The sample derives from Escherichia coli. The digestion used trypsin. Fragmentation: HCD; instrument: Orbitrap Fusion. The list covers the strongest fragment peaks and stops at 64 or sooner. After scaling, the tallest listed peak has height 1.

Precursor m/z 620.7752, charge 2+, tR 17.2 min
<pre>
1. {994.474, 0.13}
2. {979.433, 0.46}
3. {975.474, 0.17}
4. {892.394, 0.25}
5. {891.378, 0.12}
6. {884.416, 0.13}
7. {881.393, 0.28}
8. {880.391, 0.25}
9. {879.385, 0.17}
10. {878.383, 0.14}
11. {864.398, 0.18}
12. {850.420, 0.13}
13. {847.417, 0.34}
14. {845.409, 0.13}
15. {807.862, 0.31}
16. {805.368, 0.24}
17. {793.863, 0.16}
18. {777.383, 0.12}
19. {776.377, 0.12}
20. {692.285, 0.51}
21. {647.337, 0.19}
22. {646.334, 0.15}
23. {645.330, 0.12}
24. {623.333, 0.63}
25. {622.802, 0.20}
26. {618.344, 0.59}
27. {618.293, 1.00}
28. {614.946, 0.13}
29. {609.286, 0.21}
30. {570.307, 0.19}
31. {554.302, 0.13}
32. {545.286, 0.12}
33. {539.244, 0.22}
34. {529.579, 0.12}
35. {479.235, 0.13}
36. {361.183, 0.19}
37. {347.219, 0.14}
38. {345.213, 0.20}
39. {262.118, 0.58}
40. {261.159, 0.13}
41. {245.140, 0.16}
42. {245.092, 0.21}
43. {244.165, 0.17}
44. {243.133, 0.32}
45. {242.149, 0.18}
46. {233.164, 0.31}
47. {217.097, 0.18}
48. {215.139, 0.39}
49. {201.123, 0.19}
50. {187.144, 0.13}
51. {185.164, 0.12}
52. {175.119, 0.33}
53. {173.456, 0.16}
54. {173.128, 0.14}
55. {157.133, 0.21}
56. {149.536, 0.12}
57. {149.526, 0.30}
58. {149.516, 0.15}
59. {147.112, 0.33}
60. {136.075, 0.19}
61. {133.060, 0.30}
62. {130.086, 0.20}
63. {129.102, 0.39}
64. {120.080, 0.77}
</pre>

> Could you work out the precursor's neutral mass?
1239.536 Da, which is the difference m/z − 1.00728 multiplied by 2.

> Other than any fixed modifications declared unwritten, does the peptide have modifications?
Yes, this peptide has deamidation on Q10.

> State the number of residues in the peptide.
It has 11 residues.

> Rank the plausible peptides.
FNSSLSEDGQ(+0.98)R
Estimated confidence: 98%

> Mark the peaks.
120.080 imm F, 175.119 y1, 245.092 b2-NH3, 262.118 b2, 361.183 y3, 618.293 b6-H2O, 692.285 y6, 805.368 y7, 892.394 y8, 979.433 y9

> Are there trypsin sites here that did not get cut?
Missed sites: 0.

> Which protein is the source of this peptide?
Dihydrolipoyllysine-residue acetyltransferase component of pyruvate dehydrogenase complex (aceF, P06959), residues 477 to 487.

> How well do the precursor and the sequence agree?
With a calculated m/z of 620.7757, the error comes to -0.7 ppm.